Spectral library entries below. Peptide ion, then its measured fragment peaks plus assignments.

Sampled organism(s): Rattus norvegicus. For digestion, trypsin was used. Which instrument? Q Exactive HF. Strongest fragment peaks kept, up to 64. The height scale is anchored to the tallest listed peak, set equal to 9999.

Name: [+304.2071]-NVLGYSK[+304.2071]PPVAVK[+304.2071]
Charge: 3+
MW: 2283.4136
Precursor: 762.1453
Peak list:
(110.071,1064)
(136.076,503) <immonium Y>
(183.149,482)
(204.080,553)
(230.170,1749)
(232.075,1627)
(232.177,475)
(233.180,1353)
(305.214,2271) <cleaved tag>
(323.225,1414)
(331.143,2162)
(348.256,436)
(365.219,775) <int(PPVA)>
(388.288,1651)
(418.298,545)
(419.257,2060) <b1>
(433.273,410)
(446.170,627)
(451.320,3899) <y1>
(464.286,563) <int(PPVAV)>
(490.331,889) <a2>
(518.327,2202) <b2>
(545.238,882)
(550.388,2123) <y2>
(621.425,2631) <y3>
(631.410,1937) <b3>
(636.400,1158)
(688.431,1404) <b4>
(720.493,542) <y4>
(740.425,551) <int(GYSK[+304.2071])>
(753.466,535)
(754.463,1285)
(757.474,487)
(758.476,1296)
(783.468,669)
(800.530,476)
(817.548,2070) <y5>
(823.501,925) <b10-H2O 2+>
(851.496,1982) <b5>
(880.520,4563)
(914.599,9999) <y6>
(938.525,1272) <b6>
(955.553,1391)
(1066.628,452)
(1182.696,487)
(1192.679,628)
(1196.691,689)
(1209.691,1531)
(1213.703,2130)
(1342.835,1813) <a7>
(1346.901,410) <y7>
(1352.816,707) <b7-H2O>
(1364.721,408)
(1370.828,4069) <b7>
(1467.879,469) <b8>
(1654.017,456) <y10>
(1657.888,498)
(1664.003,912) <b10>
(1726.911,457)
(1735.039,852) <b11>
(1789.924,485)
(1817.916,790)
(2123.281,2280)
(2127.295,3315)
Estimated confidence: confident

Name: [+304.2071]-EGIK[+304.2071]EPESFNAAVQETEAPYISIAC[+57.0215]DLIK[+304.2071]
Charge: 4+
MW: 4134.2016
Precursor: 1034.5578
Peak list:
(136.076,351) <immonium Y>
(138.055,228)
(201.123,219) <int(IS)>
(230.170,233)
(233.128,1051) <int(PY-CO)>
(258.108,411) <int(QE)>
(261.123,1340) <int(PY)>
(276.065,278) <int(C[+57.0215]D)>
(305.214,247) <cleaved tag>
(332.160,245) <int(APY)>
(341.145,376)
(347.102,398) <int(AC[+57.0215]D)>
(374.207,555) <int(PYI)>
(389.149,225) <int(C[+57.0215]DL)>
(434.257,324) <b1>
(443.229,1002)
(451.320,4948) <y1>
(461.240,468) <int(PYIS)>
(556.313,204)
(564.404,2644) <y2>
(677.488,1247) <y3>
(792.515,1247) <y4>
(920.417,370)
(952.545,2261) <y5>
(1005.575,211) <y6-H2O>
(1023.583,3105) <y6>
(1036.665,778) <b4>
(1136.667,578) <y7>
(1165.707,2964) <b5>
(1223.699,1241) <y8>
(1225.622,284)
(1336.786,302) <y9>
(1391.804,1284) <b7>
(1478.835,803) <b8>
(1596.899,1625) <y11>
(1607.890,471) <b9-H2O>
(1625.902,1301) <b9>
(1667.935,207) <y12>
(1739.945,2610) <b10>
(1782.986,418) <a11>
(1792.966,387) <b11-H2O>
(1810.981,7070) <b11>
(1854.023,373) <a12>
(1863.996,659) <b12-H2O>
(1882.019,9999) <b12>
(1953.095,471) <a13>
(1963.066,514) <b13-H2O>
(1981.088,8446) <b13>
(1998.112,289)
(2081.154,236) <a14>
(2109.146,3125) <b14>
(2221.169,274) <b15-NH3>
(2238.190,3628) <b15>
(2321.225,1048) <b16-H2O>
(2339.237,1559) <b16>
(2423.252,362)
(2440.287,393) <a17>
(2450.266,293) <b17-H2O>
(2451.268,1299) <b17-NH3>
(2468.280,3603) <b17>
(2511.325,268) <a18>
(2521.300,1466) <b18-H2O>
(2539.317,5351) <b18>
(2799.438,303) <b20>
Estimated confidence: confident

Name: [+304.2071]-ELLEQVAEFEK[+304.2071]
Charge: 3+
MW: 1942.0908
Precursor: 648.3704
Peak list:
(110.071,472)
(120.081,2737) <immonium F>
(136.076,383)
(143.118,293) <int(VA-CO)>
(147.076,344)
(171.113,481) <int(VA)>
(173.092,343) <int(AE-CO)>
(199.108,238)
(200.139,283) <int(QV-CO)>
(201.087,856) <int(AE)>
(227.103,523)
(228.134,219) <int(QV)>
(230.170,587)
(231.113,487)
(233.180,447)
(240.098,1282) <int(EQ-H2O)>
(243.134,530) <int(LE)>
(249.123,670) <int(EF-CO)>
(258.108,1220) <int(EQ)>
(277.118,433) <int(EF)>
(305.214,855) <cleaved tag>
(323.225,303)
(348.257,359)
(388.288,512)
(404.284,239)
(434.257,1603) <b1>
(436.255,769)
(450.317,295)
(451.320,6552) <y1>
(507.330,234)
(519.346,293) <a2>
(522.357,467)
(535.324,1675)
(546.338,270)
(547.341,6127) <b2>
(550.388,247)
(562.352,1168) <y2-H2O>
(580.362,4440) <y2>
(620.415,298)
(632.430,456) <a3>
(659.422,443)
(660.425,9999) <b3>
(679.376,349)
(692.462,289)
(727.431,4206) <y3>
(761.474,431) <a4>
(788.466,321)
(789.467,8930) <b4>
(792.462,300)
(806.494,1139)
(838.462,779) <y4-H2O>
(856.473,2372) <y4>
(863.498,387)
(889.531,831) <a5>
(891.487,245)
(899.513,322) <b5-H2O>
(916.524,345)
(917.526,9228) <b5>
(927.511,2364) <y5>
(976.584,232)
(1016.595,1979) <b6>
(1026.579,388) <y6>
(1087.631,541) <b7>
(1216.676,400) <b8>
Estimated confidence: confident

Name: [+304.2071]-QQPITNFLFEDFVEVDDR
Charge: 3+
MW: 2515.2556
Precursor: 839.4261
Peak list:
(110.071,548)
(120.081,4790) <immonium F>
(136.076,2157)
(159.092,659)
(175.119,2883) <y1>
(183.149,1654)
(216.098,744)
(258.109,1290)
(290.146,2541) <y2>
(294.181,825)
(305.215,801) <cleaved tag>
(323.225,543)
(348.257,1223)
(392.145,734) <int(FED)>
(405.173,737) <y3>
(418.299,837)
(433.273,2123) <b1>
(451.320,1514)
(489.336,1043)
(504.242,857) <y4>
(561.332,9999) <b2>
(633.284,1587) <y5>
(658.385,1354) <b3>
(675.416,1289)
(732.353,1351) <y6>
(743.474,1821) <a4>
(752.352,1880)
(771.469,3964) <b4>
(776.463,1471)
(784.417,626)
(815.475,1463)
(833.485,5205)
(837.445,635)
(853.398,1401)
(854.506,1037) <b5-H2O>
(872.517,1684) <b5>
(879.421,957) <y7>
(880.422,1922)
(897.502,787)
(918.575,579)
(940.430,4433)
(946.569,3835)
(966.522,851)
(969.550,504)
(984.534,823)
(986.560,879) <b6>
(987.563,1739)
(994.446,662) <y8>
(995.451,1803)
(1039.499,3462)
(1074.627,881)
(1089.611,591)
(1106.484,515)
(1124.494,2575)
(1134.632,5995)
(1152.583,1551)
(1203.670,3193)
(1247.720,603)
(1271.562,4865)
(1315.646,840)
(1384.645,1921)
(1444.691,578)
(2358.095,578)
(2362.114,500)
Estimated confidence: confident

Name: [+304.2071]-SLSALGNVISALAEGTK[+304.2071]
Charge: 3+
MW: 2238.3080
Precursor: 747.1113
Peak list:
(120.081,1252)
(172.071,251) <int(GN)>
(185.128,301) <int(AL)>
(230.170,299)
(254.150,314) <int(LSA-H2O)>
(272.160,332) <int(LSA)>
(282.182,270)
(285.155,488) <int(LGN)>
(305.214,442) <cleaved tag>
(344.701,246)
(392.246,244) <b1>
(451.320,2236) <y1>
(491.315,294)
(505.330,412) <b2>
(508.341,340)
(552.367,1359) <y2>
(574.352,245) <b3-H2O>
(591.380,509) <y3-H2O>
(592.362,623) <b3>
(609.389,3899) <y3>
(614.864,356)
(632.394,554)
(645.389,801) <b4-H2O>
(663.399,4218) <b4>
(703.431,892)
(706.406,422)
(720.421,917) <y4-H2O>
(731.420,1860)
(738.432,2678) <y4>
(776.483,4050) <b5>
(777.441,578)
(791.458,656) <y5-H2O>
(809.468,3103) <y5>
(816.514,882)
(820.436,281)
(833.505,3596) <b6>
(834.461,2280)
(844.503,539)
(902.526,563)
(904.542,270) <y6-H2O>
(919.552,708) <a7>
(922.552,895) <y6>
(930.519,234) <b7-NH3>
(947.547,8241) <b7>
(963.583,320)
(988.542,403)
(991.571,637)
(993.589,394) <y7>
(1001.595,444)
(1004.559,240)
(1018.621,745) <a8>
(1029.589,701) <b8-NH3>
(1046.616,9999) <b8>
(1062.612,274) <y8-H2O>
(1078.604,541)
(1080.621,1041) <y8>
(1159.700,1421) <b9>
(1179.651,885)
(1193.705,259) <y9>
(1211.694,518)
(1229.709,372) <b10-NH3>
(1246.732,568) <b10>
(1292.736,241)
(1299.758,499) <b11-H2O>
Estimated confidence: confident

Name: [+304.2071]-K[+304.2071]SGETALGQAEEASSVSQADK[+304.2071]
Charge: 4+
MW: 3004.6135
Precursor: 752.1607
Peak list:
(110.071,759)
(156.077,288)
(173.092,272) <int(TA)>
(186.087,444) <int(GQ)>
(201.087,872) <int(AE)>
(216.098,665) <int(SQ)>
(230.170,487)
(233.180,333)
(256.125,319)
(259.092,592) <int(EE)>
(305.214,512) <cleaved tag>
(312.119,298) <int(AEE-H2O)>
(323.225,1193)
(330.129,701) <int(AEE)>
(388.288,334)
(434.257,279)
(451.320,2340) <y1>
(547.342,440)
(566.347,3557) <y2>
(637.384,3859) <y3>
(689.416,817)
(737.517,269) <b1>
(747.431,265) <y4-H2O>
(748.416,661) <y4-NH3>
(765.442,1394) <y4>
(802.500,403)
(827.476,816)
(852.475,4035) <y5>
(951.543,520) <y6>
(958.554,708)
(1010.613,590) <b4>
(1038.575,323) <y7>
(1111.660,1006) <b5>
(1125.607,312) <y8>
(1154.701,326) <a6>
(1164.687,750) <b6-H2O>
(1182.698,6191) <b6>
(1267.788,285) <a7>
(1295.782,8173) <b7>
(1343.754,340)
(1347.772,306)
(1352.804,4384) <b8>
(1369.830,1029)
(1452.867,1263) <a9>
(1462.850,397) <b9-H2O>
(1480.862,9999) <b9>
(1503.878,3781)
(1551.899,8871) <b10>
(1662.925,284) <b11-H2O>
(1663.915,329) <b11-NH3>
(1680.941,6249) <b11>
(1781.989,409) <a12>
(1791.968,747) <b12-H2O>
(1809.984,4480) <b12>
(1881.021,2276) <b13>
(1950.042,858) <b14-H2O>
(1968.055,897) <b14>
(2019.064,1629)
(2036.071,1892)
(2054.087,294)
(2136.145,301) <b16-H2O>
(3196.637,716)
(3337.771,283)
(3355.764,653)
Estimated confidence: confident